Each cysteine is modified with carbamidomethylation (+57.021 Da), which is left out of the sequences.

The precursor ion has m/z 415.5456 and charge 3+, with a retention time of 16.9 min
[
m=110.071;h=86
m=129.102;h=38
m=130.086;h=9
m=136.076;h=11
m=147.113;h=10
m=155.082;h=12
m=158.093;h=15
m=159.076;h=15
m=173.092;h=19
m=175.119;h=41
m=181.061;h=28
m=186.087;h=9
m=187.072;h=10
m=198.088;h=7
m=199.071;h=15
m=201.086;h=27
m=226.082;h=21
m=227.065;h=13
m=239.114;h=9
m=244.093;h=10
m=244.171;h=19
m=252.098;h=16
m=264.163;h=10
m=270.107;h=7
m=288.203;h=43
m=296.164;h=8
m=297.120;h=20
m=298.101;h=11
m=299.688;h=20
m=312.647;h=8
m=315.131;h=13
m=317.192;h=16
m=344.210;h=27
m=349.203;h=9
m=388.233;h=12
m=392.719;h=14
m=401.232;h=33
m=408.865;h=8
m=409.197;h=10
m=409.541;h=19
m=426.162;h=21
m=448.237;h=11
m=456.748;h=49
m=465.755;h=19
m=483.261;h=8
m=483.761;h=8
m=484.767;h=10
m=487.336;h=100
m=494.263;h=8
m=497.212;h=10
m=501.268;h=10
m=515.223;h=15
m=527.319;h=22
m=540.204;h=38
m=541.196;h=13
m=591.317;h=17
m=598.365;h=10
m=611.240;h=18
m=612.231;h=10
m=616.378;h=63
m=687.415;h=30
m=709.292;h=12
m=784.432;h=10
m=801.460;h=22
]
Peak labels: 175.119 = y(1) +R, 288.203 = y(2) +L, 487.336 = y(4) +AK, 244.171 = y(4)(2+), 616.378 = y(5) +E, 687.415 = y(6) +A, 344.210 = y(6)(2+), 801.460 = y(7) +N, 401.232 = y(7)(2+), 465.755 = y(8)(2+) +E, 501.268 = y(9)(2+) +A, 244.093 = b(2) +QD, 315.131 = b(3) +A, 158.093 = y(1)-NH3, 598.365 = y(5)-H2O, 299.688 = y(5)-H2O(2+), 784.432 = y(7)-NH3, 392.719 = y(7)-NH3(2+), 456.748 = y(8)-H2O(2+), 226.082 = b(2)-H2O, 227.065 = b(2)-NH3, 297.120 = b(3)-H2O, 298.101 = b(3)-NH3, 426.162 = b(4)-H2O, 540.204 = b(5)-H2O, 611.240 = b(6)-H2O, 612.231 = b(6)-NH3, 409.541 = prec-H2O(3+), 159.076 = int DA-CO, 173.092 = int AE-CO, 186.087 = int NA, 187.072 = int DA, 201.086 = int AE
Interpretation: QDAENAEAKLR (confidence 99%)
Elemental formula: C50H85N17O20
Share of listed intensity explained: 63%
Bond coverage: 8 of 10
Observed mass: 1243.615 Da

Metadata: The sample: run type: standard. Tandem mass spectra were obtained by HCD. Material: synthetic peptides.